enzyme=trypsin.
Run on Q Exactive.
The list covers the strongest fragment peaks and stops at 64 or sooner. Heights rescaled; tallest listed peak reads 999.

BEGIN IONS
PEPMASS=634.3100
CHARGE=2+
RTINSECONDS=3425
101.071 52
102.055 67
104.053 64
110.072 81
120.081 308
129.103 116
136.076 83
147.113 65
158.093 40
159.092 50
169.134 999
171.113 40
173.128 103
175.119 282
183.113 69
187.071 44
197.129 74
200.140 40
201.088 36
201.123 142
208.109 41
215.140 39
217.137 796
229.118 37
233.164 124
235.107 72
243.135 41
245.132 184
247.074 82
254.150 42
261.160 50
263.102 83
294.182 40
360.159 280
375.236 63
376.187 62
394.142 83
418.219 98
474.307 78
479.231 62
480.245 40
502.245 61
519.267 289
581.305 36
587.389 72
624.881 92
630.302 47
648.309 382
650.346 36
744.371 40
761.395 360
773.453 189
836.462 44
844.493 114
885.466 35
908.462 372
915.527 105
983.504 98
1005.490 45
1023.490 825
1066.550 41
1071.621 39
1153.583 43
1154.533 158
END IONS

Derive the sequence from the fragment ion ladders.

Precursor neutral mass is 1266.605 Da (m/z 634.3100, charge state 2+).

y series from the C-terminal end, starting value H2O + H+ (19.018):
y1 175.119: +156.101 = R
y3 418.219: +243.100 = a gap that may be D + Q, or E + N, or G + W (this step gives no order)
y4 519.267: +101.048 = T
y5 648.309: +129.042 = E
y6 761.395: +113.086 = L/I
y7 908.462: +147.067 = F
y8 1023.490: +115.028 = D
y9 1154.533: +131.043 = M
Step from the last y ion to MH+: 113.08 = L/I

b ions: N-terminus first, starting mass one proton (1.007):
b2 245.132: +244.125 = a gap that may be F + P, or L/I + M (this step gives no order)
b3 360.159: +115.027 = D

Result: LMDFLET(243.100 Da)R, incomplete where a mass is shown. L stands for leucine or isoleucine, which have the same mass.

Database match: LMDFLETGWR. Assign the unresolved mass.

GW weighs 243.101, for the gap of 243.100.
Calculated mass 1266.607 Da; observed 1266.605 Da.

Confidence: 0.99
Labelled peaks: 1023.490 y8 | 217.137 a2 | 648.309 y5 | 908.462 y7 | 761.395 y6 | 120.081 imm(F) | 519.267 y4 | 175.119 y1 | 360.159 b3 | 245.132 b2 | 1154.533 y9 | 233.164 int. FL-CO | 418.219 y3 | 394.142 int. MDF | 263.102 int. DF | 247.074 int. MD | 235.107 int. DF-CO | 102.055 imm(E) | 104.053 imm(M) | 376.187 int. DFL | 502.245 y4-NH3 | 261.160 int. FL | 159.092 imm(W) | 630.302 y5-H2O | 243.135 int. LE | 158.093 y1-NH3 | 744.371 y6-NH3 | 215.140 int. LE-CO
Likely co-fragmented peptide: LSAATAAEIGVAAGELVTVR, charge 3, m/z 633.69; its peaks: 201.123 b2 | 375.236 y3 | 474.307 y4 | 587.389 y5 | 773.453 y7 | 844.493 y8 | 885.466 b10 | 915.527 y9 | 1071.621 y11